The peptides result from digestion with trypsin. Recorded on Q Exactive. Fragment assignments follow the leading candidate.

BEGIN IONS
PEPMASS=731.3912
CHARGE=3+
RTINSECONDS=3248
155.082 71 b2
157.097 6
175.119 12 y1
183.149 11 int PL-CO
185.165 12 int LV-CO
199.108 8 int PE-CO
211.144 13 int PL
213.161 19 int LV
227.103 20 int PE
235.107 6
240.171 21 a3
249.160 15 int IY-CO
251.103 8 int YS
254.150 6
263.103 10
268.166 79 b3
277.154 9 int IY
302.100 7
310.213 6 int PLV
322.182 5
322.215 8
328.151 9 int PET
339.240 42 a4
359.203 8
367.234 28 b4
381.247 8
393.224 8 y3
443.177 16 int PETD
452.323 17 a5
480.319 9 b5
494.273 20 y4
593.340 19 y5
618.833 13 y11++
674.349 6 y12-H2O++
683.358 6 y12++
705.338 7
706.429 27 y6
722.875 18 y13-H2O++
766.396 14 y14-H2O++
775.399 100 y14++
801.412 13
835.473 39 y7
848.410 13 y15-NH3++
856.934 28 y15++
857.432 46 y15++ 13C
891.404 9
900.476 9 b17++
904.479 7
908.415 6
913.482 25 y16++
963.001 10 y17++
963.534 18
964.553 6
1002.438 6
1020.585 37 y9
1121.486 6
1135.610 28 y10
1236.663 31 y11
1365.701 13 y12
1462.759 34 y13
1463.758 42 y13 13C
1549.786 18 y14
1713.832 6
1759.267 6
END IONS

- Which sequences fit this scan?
  GPLVIYSPETDGKELVTAFR
Match confidence: very strong

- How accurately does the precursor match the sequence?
  Calc. m/z 731.3914, error -0.3 ppm.

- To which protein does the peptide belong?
  Large ribosomal subunit protein uL4 C-terminal domain-containing protein (MDCFG202_LOCUS206396, A0A9N8NJJ1, Gibberella zeae), residues 1290 to 1309; the same sequence is also encoded elsewhere (other genes: 1).

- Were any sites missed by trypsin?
  1; cleavage was missed after K13.